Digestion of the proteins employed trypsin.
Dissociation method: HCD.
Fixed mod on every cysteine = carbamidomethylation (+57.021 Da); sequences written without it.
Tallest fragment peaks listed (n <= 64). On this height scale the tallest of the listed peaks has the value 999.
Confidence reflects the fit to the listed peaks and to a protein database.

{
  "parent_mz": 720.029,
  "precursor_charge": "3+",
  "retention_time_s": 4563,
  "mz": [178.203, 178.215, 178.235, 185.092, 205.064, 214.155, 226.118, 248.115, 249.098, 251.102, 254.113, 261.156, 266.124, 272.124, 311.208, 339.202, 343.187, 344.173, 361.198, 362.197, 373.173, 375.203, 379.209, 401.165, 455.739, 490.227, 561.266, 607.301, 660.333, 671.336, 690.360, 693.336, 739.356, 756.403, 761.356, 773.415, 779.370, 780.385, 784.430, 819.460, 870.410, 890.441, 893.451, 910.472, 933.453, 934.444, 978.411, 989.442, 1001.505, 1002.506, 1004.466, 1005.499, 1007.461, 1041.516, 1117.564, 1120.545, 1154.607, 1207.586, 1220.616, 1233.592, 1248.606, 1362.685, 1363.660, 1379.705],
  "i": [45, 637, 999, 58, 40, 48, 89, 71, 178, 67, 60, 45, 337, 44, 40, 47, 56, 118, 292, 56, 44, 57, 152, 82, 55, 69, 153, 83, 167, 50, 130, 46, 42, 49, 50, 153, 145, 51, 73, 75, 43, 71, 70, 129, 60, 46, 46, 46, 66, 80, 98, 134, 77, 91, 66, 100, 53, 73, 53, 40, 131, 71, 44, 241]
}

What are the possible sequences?
* HQLPSSEPGALMHLVADNNK [99%]

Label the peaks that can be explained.
261.156 is y(2), 375.203 is y(3), 490.227 is y(4), 561.266 is y(5), 660.333 is y(6), 773.415 is y(7), 910.472 is y(8), 455.739 is y(8) 2+, 1041.516 is y(9), 1154.607 is y(10), 1379.705 is y(13), 690.360 is y(13) 2+, 890.441 is y(17) 2+, 266.124 is b(2), 379.209 is b(3), 779.370 is b(7), 933.453 is b(9), 1117.564 is b(11), 1248.606 is b(12), 693.336 is b(13) 2+, 893.451 is y(8)-NH3, 1362.685 is y(13)-NH3, 1002.506 is y(19)-NH3 2+, 248.115 is b(2)-H2O, 249.098 is b(2)-NH3, 361.198 is b(3)-H2O, 761.356 is b(7)-H2O, 1220.616 is a(12), 185.092 is int(PS), 226.118 is int(PGA), 254.113 is int(PSS-H2O), 272.124 is int(PSS), 339.202 is int(QLP), 401.165 is int(PSSE), 607.301 is int(PGALMH)

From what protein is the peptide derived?
Pescadillo homolog (PES, Q9LYK7), residues 303 to 322 (shared; other genes: 2).

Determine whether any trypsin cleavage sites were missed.
No missed cleavages.

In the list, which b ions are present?
b2, b3, b7, b9, b11, b12 and b13.